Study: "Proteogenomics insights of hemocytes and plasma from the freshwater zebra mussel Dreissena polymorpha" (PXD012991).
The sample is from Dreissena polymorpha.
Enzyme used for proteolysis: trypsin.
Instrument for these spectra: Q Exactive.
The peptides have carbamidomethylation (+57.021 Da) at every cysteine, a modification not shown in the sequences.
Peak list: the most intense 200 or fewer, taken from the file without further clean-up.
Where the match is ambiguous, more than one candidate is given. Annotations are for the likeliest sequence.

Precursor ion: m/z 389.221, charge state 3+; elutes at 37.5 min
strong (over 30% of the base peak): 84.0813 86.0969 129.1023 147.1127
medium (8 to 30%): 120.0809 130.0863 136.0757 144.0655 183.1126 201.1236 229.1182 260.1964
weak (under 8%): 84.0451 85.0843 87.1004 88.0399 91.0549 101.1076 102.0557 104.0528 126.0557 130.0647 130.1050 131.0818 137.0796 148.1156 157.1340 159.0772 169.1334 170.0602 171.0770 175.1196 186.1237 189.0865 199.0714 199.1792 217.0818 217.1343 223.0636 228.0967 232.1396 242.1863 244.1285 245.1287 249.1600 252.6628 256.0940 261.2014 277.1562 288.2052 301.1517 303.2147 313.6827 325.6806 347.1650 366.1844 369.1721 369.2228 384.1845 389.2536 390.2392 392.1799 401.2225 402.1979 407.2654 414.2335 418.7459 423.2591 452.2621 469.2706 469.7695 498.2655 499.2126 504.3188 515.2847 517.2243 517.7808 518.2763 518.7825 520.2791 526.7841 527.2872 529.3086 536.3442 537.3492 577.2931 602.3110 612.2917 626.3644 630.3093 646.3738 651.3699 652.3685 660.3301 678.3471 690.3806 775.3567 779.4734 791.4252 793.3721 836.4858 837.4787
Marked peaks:
- imm K-17, 84.0813
- imm K-17+i, 85.0843
- imm L/I, 86.0969
- imm L/I+i, 87.1004
- imm D, 88.0399
- imm K, 101.1076
- y1-18, 129.1023
- y1-17, 130.0863
- y1-18+i, 130.1050
- internal-TG-28, 131.0818
- imm Y, 136.0757
- imm Y+i, 137.0796
- y1, 147.1127
- y1+i, 148.1156
- internal-TG, 159.0772
- internal-GK, 186.1237
- internal-DT-28, 189.0865
- internal-DT-18, 199.0714
- a2, 201.1236
- internal-DT, 217.0818
- b2, 229.1182
- y2-18, 242.1863
- internal-KD, 244.1285
- internal-LY-28, 249.1600
- y2, 260.1964
- y2+i, 261.2014
- internal-LY, 277.1562
- internal-GKD, 301.1517
- b4-18, 369.1721
- internal-LYI, 390.2392
- internal-DLY, 392.1799
- internal-DTGK, 402.1979
- internal-GKDL, 414.2335
- y7^2, 418.7459
- y3, 423.2591
- y8^2, 469.2706
- y8^2+i, 469.7695
- b5, 515.2847
- y9-18^2, 517.7808
- internal-KDLY, 520.2791
- y9^2, 526.7841
- y9^2+i, 527.2872
- y4, 536.3442
- y4+i, 537.3492
- a6, 602.3110
- b6-18, 612.2917
- b6, 630.3093
- y5, 651.3699
- y5+i, 652.3685
- y7, 836.4858
Ranked matches:
- LDTGKDLYIK - confident, 99%
Monoisotopic mass: 1164.6390 Da; Matched intensity: 77%; Backbone bonds with an ion: 8 of 9; Neutral mass: 1164.641 Da; Order not shown by the fragments: G4-K5